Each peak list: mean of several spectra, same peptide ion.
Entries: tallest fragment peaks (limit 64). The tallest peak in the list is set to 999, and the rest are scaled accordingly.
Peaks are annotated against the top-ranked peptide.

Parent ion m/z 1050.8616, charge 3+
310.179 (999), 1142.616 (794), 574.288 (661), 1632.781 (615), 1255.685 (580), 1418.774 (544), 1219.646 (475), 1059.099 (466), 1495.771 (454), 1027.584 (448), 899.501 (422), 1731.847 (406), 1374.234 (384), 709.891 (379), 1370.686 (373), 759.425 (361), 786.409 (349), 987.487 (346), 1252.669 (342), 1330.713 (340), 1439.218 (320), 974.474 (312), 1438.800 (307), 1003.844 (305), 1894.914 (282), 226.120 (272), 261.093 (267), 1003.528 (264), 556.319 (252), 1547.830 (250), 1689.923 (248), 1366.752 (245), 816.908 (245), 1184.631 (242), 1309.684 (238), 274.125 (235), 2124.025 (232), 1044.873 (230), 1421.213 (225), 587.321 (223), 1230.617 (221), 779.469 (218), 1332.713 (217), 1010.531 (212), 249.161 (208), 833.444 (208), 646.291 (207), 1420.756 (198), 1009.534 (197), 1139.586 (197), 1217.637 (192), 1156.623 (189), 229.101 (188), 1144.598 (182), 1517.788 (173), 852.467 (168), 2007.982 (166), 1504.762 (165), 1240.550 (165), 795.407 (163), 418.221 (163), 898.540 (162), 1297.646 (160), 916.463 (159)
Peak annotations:
274.125,b3+
310.179,y2+
646.291,b7+
974.474,b10+
1044.873,p-H2O+++
1156.623,a12+
1184.631,b12+
1217.637,y20++
1297.646,b24++
1370.686,b14+
1421.213,b26++
1495.771,y26-H2O++
1504.762,y26++
1632.781,b16+
1731.847,b17+
1894.914,b18+
2007.982,b19+
Leading candidate: AAMESGVATRPIADFDVYIDKLTEF[+0.9840]VYK (confidence 99%)
PTMs: deamidation on F25 | Theoretical neutral mass: 3149.5631 Da | Source protein: NADP-dependent malic enzyme (maeB, P76558)

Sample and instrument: The analysed material came from Escherichia coli. Tandem mass spectra were obtained by HCD.